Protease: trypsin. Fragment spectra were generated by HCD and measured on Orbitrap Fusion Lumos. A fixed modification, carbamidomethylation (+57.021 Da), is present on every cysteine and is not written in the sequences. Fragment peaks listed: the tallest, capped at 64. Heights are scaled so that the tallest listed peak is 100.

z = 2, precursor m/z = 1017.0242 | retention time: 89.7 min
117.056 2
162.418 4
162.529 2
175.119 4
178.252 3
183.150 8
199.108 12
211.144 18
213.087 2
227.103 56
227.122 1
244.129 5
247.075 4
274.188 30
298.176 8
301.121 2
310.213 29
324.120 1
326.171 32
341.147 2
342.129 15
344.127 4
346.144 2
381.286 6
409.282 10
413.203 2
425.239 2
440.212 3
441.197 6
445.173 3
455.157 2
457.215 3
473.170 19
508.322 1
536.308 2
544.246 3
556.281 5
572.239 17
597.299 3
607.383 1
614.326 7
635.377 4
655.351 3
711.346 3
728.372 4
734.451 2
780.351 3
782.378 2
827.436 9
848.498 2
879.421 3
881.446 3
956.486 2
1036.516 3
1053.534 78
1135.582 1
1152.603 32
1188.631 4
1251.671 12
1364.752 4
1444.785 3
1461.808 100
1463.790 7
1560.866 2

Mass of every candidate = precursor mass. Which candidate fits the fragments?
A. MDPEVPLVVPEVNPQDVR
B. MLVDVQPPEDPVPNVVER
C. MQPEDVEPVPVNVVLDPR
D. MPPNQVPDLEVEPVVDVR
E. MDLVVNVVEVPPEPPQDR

A: MDPEVPLVVPEVNPQDVR. Per candidate, the matched b and y ions number 18 for A, 1 for B, 1 for C, 2 for D and 2 for E.

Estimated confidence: very high
Fragment assignments:
175.12: y1 +R
274.19: y2 +V
614.33: y5 +PQD
728.37: y6 +N
827.44: y7 +V
956.49: y8 +E
1053.53: y9 +P
1152.60: y10 +V
1251.67: y11 +V
1364.75: y12 +L
1461.81: y13 +P
1560.87: y14 +V
247.08: b2 +MD
344.13: b3 +P
473.17: b4 +E
572.24: b5 +V
782.38: b7 +PL
881.45: b8 +V
597.30: y5-NH3
711.35: y6-NH3
1036.52: y9-NH3
1135.58: y10-NH3
1444.79: y13-NH3
455.16: b4-H2O
445.17: a4
544.25: a5
183.15: PL-CO internal
199.11: PE-CO internal
211.14: PL internal
213.09: DP internal
227.10: PE internal
310.21: VPL internal
324.12: DPE-H2O internal
326.17: PEV internal
341.15: PQD internal
342.13: DPE internal
409.28: VPLV internal
425.24: VVPE internal
440.21: PEVN internal
441.20: DPEV internal
536.31: PEVPL internal
635.38: PEVPLV internal